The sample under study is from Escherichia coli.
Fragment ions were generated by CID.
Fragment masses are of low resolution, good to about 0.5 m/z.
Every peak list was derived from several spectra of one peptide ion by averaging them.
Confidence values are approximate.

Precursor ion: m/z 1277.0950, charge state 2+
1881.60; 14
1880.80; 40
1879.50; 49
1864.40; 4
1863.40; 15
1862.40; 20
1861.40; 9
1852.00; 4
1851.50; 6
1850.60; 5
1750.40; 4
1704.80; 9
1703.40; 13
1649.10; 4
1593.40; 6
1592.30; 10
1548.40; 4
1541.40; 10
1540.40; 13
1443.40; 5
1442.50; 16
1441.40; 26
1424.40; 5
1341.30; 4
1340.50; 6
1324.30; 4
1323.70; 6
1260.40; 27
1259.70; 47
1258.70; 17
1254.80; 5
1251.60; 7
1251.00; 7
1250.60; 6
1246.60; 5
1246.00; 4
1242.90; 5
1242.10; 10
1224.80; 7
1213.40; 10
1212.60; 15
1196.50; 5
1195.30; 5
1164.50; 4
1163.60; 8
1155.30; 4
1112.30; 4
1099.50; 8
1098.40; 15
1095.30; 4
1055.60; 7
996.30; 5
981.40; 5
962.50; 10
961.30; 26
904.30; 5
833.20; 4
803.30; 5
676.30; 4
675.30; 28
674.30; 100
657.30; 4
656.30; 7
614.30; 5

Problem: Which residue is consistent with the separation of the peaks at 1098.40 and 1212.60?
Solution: The gap is 114.20, which matches asparagine (N), residue mass 114.04.

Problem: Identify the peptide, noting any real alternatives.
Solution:
  NLSEMQFYVTQNHGTEPPFTGR (99%)

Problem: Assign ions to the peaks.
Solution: y6 674.30, y7 803.30, y8 904.30, y9 961.30, y10 1098.40, y11 1212.60, y12 1340.50, y13 1441.40, y14 1540.40, y15 1703.40, y16 1850.60, y20^2 1163.60, b9 1112.30, b13 1592.30, b15 1750.40, b16 1879.50, y13-NH3 1424.40, b7-NH3 833.20, b8-NH3 996.30, b9-NH3 1095.30, b10-NH3 1196.50, b11-NH3 1324.30, b16-NH3 1862.40, y6 M+1 675.30, y10 M+1 1099.50, y13 M+1 1442.50, y14 M+1 1541.40, b13 M+1 1593.40, y16 M+1 1851.50, b16-NH3 M+1 1863.40

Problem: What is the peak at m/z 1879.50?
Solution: Ion: b16. m/z: 1879.50. Corresponds to the first 16 residues (NLSEMQFYVTQNHGTE), charge 1+.

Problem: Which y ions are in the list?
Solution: y6, y7, y8, y9, y10, y11, y12, y13, y14, y15, y16 and y20.

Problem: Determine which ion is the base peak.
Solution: What appears at m/z 674.30 is y6, namely the last 6 residues (PPFTGR), charge 1+.